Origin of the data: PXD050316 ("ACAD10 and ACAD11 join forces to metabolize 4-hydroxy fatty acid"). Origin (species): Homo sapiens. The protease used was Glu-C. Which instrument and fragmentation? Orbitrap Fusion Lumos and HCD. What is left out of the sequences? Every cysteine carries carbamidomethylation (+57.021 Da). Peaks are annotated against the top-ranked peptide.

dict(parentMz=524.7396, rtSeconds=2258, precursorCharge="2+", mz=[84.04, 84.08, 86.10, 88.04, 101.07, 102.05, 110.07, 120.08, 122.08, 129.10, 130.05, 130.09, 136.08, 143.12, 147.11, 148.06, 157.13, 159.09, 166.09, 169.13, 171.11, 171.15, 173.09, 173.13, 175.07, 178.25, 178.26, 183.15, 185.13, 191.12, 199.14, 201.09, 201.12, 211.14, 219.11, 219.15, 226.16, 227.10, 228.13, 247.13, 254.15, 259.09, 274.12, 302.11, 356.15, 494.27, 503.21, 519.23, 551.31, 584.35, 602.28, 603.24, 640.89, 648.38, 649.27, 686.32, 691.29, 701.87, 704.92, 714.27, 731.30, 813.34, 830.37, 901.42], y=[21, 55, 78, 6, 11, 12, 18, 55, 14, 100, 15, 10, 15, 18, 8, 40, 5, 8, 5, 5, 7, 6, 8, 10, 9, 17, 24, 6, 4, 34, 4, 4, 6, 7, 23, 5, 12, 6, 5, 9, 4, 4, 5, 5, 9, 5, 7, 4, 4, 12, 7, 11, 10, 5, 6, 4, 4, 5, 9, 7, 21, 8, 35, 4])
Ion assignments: no assignments
Peptide candidates: unassigned
Neutral mass: 1047.465 Da